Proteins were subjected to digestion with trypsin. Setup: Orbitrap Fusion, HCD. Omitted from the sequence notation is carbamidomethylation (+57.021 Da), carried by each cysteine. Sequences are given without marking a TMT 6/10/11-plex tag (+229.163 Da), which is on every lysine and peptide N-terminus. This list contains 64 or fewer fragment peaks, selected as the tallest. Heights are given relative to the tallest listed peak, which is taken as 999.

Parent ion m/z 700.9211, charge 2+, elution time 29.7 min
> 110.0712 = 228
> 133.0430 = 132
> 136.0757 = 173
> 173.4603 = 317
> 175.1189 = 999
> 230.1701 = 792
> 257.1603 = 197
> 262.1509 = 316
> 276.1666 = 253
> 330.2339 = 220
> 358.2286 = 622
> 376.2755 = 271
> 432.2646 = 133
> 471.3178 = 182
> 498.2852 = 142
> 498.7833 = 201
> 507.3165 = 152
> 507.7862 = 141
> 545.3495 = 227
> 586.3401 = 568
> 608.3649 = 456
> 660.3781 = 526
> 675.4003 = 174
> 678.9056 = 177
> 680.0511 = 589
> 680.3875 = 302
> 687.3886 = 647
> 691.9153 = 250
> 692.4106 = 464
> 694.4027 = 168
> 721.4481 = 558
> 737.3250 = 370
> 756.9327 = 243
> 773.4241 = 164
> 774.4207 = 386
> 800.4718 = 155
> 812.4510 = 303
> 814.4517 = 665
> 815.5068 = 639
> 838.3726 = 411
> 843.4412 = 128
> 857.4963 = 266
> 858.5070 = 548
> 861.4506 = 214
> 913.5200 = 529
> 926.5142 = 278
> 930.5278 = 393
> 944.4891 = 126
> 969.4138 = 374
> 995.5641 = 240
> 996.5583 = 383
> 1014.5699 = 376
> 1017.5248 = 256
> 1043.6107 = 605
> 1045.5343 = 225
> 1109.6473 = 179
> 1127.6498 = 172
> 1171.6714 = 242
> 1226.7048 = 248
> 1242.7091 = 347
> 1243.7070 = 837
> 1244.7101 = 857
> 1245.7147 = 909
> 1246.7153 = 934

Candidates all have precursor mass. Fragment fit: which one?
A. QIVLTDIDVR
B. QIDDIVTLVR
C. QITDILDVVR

Which one? B, QIDDIVTLVR. The b and y ion matches total 7 for A, 11 for B and 9 for C.

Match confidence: high
Explained peaks:
y1 175.1189
tag ion 230.1701
b5 814.4517
y7 815.5068
b1 358.2286
y9 1043.6107
b3 586.3401
b6 913.5200
parent-NH3++ 692.4106
y8 930.5278
b7-H2O 996.5583
b7 1014.5699
parent-H2O++ 691.9153
a1 330.2339
y2-NH3 257.1603
b2 471.3178
b8-H2O 1109.6473
b8 1127.6498